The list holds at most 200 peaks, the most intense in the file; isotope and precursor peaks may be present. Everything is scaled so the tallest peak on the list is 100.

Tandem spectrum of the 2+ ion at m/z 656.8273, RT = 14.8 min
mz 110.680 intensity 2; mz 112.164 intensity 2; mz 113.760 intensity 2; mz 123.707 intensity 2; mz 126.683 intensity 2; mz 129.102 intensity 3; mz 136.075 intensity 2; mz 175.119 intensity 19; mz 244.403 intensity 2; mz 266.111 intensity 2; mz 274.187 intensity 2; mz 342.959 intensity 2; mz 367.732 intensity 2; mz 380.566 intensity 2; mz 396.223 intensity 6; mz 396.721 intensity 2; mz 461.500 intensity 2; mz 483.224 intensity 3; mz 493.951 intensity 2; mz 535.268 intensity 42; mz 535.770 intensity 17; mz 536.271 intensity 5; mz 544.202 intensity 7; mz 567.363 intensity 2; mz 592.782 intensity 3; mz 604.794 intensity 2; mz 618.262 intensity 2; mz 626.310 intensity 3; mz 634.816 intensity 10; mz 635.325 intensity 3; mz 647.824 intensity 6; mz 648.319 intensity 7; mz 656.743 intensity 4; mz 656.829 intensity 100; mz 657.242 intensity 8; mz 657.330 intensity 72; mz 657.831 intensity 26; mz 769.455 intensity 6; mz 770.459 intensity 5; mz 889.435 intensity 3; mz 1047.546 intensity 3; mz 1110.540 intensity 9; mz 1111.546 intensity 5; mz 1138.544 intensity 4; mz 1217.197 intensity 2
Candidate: KDYDTTPPVVR and a sodium ion in place of a proton (+21.982 Da), position not fixed by the fragments
Estimated probability: 90%
Other candidates: none in contention
Protein match: Complement C3 (C3, Q2UVX4)
Position in protein: 1243-1253
Organism: Bos taurus
Measured neutral mass: 1311.640 Da
Identified fragments:
ion	m/z
precursor++	656.829
precursor++ 13C	657.330
precursor++ 13C2	657.831
y1	175.119
a10	1110.540
precursor-NH3++	648.319
b4	544.202
y7	769.455
precursor-H2O++	647.824
y7 13C	770.459
a10 13C	1111.546
b10	1138.544
y10++	592.782
y9	1047.546
y5	567.363
y2	274.187
b2	266.111
Imm-Y	136.075

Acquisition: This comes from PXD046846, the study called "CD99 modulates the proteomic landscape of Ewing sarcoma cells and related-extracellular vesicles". Material from Homo sapiens was analysed. Recorded for this sample: strain: TC-71; material: extracellular vesicles from cell culture medium; health: Ewing sarcoma; medium: IMDM with 10% vesicle-depleted fetal bovine serum; time: 24 h conditioning; extract: RIPA lysate, tryptic digest. Protein digestion was performed with trypsin. Measurements were performed with Q Exactive as the instrument.